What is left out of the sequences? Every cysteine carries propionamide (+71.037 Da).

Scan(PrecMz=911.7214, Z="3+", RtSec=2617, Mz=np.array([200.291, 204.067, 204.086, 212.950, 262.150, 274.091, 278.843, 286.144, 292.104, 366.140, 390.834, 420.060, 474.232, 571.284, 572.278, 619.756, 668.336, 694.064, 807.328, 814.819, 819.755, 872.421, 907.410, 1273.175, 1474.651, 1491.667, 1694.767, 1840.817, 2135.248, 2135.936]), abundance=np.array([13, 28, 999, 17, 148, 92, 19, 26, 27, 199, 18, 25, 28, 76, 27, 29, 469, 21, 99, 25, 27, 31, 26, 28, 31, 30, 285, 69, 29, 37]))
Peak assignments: oxonium HexNAc at 204.09, y2 at 262.15, y5^2 at 286.14, oxonium HexHexNAc at 366.14, y4 at 474.23, y5 at 571.28, y6 at 668.34, b7-NH3 at 807.33, y8 at 872.42, Y0 at 1491.67, Y1 at 1694.77, Y1+Fuc at 1840.82
Interpretation: FENQTGFPPPDSR carrying about 1241 Da of N-glycan of unsettled composition
Est. probability: 90%

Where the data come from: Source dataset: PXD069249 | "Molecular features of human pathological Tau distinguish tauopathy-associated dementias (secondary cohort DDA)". Species sampled: Homo sapiens. Recorded for this sample: material: brain tissue, Brodmann area 39; extract: sarkosyl-insoluble fraction; clinical group: progressive supranuclear palsy. The protein sample was treated with trypsin for digestion. Run on Q Exactive HF, fragmented with HCD.